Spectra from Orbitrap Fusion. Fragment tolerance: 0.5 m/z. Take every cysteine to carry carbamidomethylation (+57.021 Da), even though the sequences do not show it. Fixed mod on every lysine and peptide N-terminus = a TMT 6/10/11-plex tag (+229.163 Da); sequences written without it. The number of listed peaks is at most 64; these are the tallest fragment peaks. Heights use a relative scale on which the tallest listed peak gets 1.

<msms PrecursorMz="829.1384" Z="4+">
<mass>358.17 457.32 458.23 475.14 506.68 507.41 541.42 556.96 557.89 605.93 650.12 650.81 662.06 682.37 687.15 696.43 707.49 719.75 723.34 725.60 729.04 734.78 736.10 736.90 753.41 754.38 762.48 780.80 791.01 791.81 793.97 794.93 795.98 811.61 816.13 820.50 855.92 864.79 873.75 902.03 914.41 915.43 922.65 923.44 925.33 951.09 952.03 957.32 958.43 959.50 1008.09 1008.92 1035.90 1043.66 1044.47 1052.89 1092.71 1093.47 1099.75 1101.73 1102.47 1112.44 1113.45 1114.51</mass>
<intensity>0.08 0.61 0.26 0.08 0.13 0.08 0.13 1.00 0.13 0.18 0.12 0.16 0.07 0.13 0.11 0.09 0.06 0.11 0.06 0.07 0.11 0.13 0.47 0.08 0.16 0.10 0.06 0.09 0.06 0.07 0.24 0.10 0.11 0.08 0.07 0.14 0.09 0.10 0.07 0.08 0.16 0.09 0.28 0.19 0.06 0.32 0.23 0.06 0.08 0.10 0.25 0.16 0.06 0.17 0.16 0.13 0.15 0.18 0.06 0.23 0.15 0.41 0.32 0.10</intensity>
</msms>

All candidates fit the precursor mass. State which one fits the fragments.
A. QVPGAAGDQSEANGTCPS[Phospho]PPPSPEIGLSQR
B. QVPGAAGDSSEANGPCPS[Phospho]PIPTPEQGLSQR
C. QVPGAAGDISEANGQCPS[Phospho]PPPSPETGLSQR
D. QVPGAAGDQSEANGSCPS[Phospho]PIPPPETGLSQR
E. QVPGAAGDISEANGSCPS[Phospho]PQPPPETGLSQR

(B)
In terms of matched b and y ions, the counts are 7 for A, 16 for B, 5 for C, 7 for D and 7 for E.

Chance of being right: 98%
Peak annotations:
- 914.41: y(8)
- 1112.44: y(10) +PT
- 556.96: y(10)++
- 662.06: y(12)++ +PI
- 793.97: y(14)++ +PS[Phospho]
- 922.65: y(16)++ +PC
- 951.09: y(17)++ +G
- 1008.09: y(18)++ +N
- 1043.66: y(19)++ +A
- 358.17: b(1) +Q
- 457.32: b(2) +V
- 682.37: b(5) +PGA
- 753.41: b(6) +A
- 925.33: b(8) +GD
- 736.10: b(14)++
- 1101.73: b(20)++
- 902.03: y(17)-H3PO4++
- 1102.47: y(21)-H3PO4++
- 1035.90: b(19)-H2O++
- 754.38: b(6) M+1
- 915.43: y(8) M+1
- 1113.45: y(10) M+1